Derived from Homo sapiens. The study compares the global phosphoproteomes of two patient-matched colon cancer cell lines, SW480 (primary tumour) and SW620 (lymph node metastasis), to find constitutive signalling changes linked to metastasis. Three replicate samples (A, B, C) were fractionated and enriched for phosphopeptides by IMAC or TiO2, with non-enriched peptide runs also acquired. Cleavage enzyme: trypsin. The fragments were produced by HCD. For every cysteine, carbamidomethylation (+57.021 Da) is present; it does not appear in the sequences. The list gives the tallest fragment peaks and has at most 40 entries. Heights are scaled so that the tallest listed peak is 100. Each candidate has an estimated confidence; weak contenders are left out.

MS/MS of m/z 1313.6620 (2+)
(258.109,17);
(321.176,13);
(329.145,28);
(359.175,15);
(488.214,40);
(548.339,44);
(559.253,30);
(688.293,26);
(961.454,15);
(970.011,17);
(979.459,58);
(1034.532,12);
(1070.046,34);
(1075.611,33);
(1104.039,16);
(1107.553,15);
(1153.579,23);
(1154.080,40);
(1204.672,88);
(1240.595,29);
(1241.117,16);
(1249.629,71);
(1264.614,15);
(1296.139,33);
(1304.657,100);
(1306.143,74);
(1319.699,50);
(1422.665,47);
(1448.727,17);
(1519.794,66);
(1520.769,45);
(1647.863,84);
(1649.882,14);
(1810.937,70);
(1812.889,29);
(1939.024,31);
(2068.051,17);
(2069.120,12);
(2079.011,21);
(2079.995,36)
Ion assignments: 321.176 = y3 +SSK, 548.339 = y5 +KV, 1075.611 = y9, 1204.672 = y10 +E, 1319.699 = y11 +D, 1448.727 = y12 +E, 1519.794 = y13 +A, 1647.863 = y14 +K, 1810.937 = y15 +Y, 1939.024 = y16 +K, 970.011 = y16++, 2068.051 = y17 +E, 1034.532 = y17++, 1070.046 = y18++ +A, 359.175 = b3 +MVQ, 488.214 = b4 +E, 559.253 = b5 +A, 688.293 = b6 +E, 979.459 = b8 +KY, 1107.553 = b9 +K, 1422.665 = b12 +AED, 2079.011 = b17, 1104.039 = b18++ +K, 1153.579 = b19++ +V, 1240.595 = b21++ +SS, 961.454 = b8-H2O, 1304.657 = parent-H2O++, 258.109 = internal QE, 329.145 = internal QEA, 1154.080 = b19++ 13C
Sequence: MVQEAEKYKAEDEKQRDKVSSK (99%)
Elemental formula: C110H184N32O40S | Theoretical neutral mass: 2625.3068 Da | Precursor mass error: +1.0 ppm | Bonds covered: 15 of 21 | From protein: Heat shock cognate 71 kDa protein (HSPA8, P11142) | Residues: 518-539 | Order not shown by the fragments: M1-Q3, K14-D17